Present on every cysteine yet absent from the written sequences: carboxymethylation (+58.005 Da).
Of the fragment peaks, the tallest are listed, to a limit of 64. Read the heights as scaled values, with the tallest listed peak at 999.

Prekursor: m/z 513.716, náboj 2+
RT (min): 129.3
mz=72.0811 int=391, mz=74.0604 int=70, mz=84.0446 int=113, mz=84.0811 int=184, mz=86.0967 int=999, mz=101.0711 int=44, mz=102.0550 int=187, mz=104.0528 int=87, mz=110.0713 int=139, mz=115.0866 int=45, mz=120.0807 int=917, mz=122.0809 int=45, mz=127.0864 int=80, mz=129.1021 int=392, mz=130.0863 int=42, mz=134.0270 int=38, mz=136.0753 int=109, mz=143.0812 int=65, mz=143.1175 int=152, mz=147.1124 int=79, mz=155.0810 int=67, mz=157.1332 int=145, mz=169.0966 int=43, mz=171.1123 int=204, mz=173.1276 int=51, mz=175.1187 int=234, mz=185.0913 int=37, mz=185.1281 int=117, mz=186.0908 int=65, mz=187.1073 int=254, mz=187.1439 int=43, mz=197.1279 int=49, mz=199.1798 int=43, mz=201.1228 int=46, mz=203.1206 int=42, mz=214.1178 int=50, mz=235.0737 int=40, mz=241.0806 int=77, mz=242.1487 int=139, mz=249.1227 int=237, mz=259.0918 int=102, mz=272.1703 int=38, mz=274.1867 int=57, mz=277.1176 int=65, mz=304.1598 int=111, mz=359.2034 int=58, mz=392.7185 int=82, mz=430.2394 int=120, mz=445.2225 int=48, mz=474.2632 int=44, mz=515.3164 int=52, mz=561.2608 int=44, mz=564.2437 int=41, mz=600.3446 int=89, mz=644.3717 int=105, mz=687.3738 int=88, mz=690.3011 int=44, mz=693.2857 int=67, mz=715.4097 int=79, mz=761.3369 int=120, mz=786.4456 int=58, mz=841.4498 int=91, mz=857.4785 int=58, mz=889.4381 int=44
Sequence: M(ox)SVEEVCR (confidence 90%)
Chemical formula: C39H67N11O17S2; Theoretical neutral mass: 1025.4158 Da; Matched intensity: 15%; Bonds covered: 4 of 7; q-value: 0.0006; Measured neutral mass: 1025.417 Da; Residues the ladder does not order: M1-S2, E5-C7
Peak labels:
m/z 175.1187: y1 +R
m/z 564.2437: y4 +EVC
m/z 693.2857: y5 +E
m/z 235.0737: b2 +M(ox)S
m/z 72.0811: immonium V
m/z 84.0446: immonium E-H2O
m/z 102.0550: immonium E
m/z 104.0528: immonium M
Probably mixed in: VAAAAGLAVER, charge 2, m/z 514.30; its peaks: b2 171.1123, b3 242.1487, y2 304.1598, y6 644.3717, y7 715.4097, y8 786.4456, y9 857.4785

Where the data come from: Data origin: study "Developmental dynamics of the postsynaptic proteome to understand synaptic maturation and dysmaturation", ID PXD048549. The study covers Callithrix jacchus and Mus musculus. Experimental condition: health: normal; time: adult; extract: postsynaptic density fraction. The peptides result from digestion with trypsin. Fragmentation by HCD; spectra measured on Q Exactive HF-X.